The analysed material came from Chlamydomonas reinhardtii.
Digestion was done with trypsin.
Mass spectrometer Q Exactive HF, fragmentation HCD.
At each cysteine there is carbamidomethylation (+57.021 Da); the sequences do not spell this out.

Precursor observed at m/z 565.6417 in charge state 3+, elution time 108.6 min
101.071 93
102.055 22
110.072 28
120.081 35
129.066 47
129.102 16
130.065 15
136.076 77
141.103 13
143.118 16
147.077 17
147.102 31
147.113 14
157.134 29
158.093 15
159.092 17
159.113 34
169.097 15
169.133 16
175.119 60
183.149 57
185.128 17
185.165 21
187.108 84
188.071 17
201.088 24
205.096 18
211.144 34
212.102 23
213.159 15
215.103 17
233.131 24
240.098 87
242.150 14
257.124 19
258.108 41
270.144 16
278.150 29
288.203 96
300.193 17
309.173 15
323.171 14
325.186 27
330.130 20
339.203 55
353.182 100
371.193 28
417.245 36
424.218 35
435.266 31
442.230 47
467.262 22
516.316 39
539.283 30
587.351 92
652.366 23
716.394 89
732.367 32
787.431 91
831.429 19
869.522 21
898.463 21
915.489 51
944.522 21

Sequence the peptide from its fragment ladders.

The neutral mass of the precursor (m/z 565.6417, 3+) is 1693.903 Da.

y series from the C-terminal end, starting value H2O + H+ (19.018):
y1 175.119: +156.101 = R
y2 288.203: +113.084 = L/I
y3 417.245: +129.042 = E
y4 516.316: +99.071 = V
y5 587.351: +71.035 = A
y6 716.394: +129.043 = E
y7 787.431: +71.037 = A
y8 915.489: +128.058 = Q
From the final y ion to the whole peptide (MH+): 779.42 = a stretch that the mass alone does not identify

Stepping through the b ions from the N-terminus, beginning from a proton (1.007):
b2 258.108: +257.101 = maybe A + W, or C(+57.02) + P, or E + Q; order not shown
b3 371.193: +113.085 = L/I
b4 442.230: +71.037 = A
b5 539.283: +97.053 = P
b6 652.366: +113.083 = L/I

The complement of y 915.489 lies 128.06 from b 652.366: Q

Together the steps give {257.101}LAPLQQAEAVELR, with each open stretch written as its mass. L = Leu or Ile.

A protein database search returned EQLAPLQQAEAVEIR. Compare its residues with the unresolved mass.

The gap of 257.101 is EQ, calculated 257.101.
Whole peptide: calculated 1693.900 Da, measured 1693.903.

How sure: 99%
Peaks accounted for: 353.18 [b3-H2O+]; 288.20 [y2+]; 101.07 [Imm-Q]; 587.35 [y5+]; 787.43 [y7+]; 716.39 [y6+]; 240.10 [b2-H2O+]; 175.12 [y1+]; 183.15 [int. PL-CO]; 339.20 [int. PLQ]; 915.49 [y8+]; 442.23 [b4+]; 258.11 [b2+]; 516.32 [y4+]; 417.25 [y3+]; 424.22 [b4-H2O+]; 211.14 [int. PL]; 539.28 [b5+]; 157.13 [int. LA-CO]; 371.19 [b3+]; 201.09 [int. AE]; 652.37 [b6+]; 102.06 [a1+]; 467.26 [int. PLQQ]; 898.46 [y8-NH3+]; 257.12 [int. QQ]; 185.13 [int. LA]; 158.09 [y1-NH3+]; 169.10 [int. AP]; 242.15 [int. QL]; 141.10 [int. AP-CO]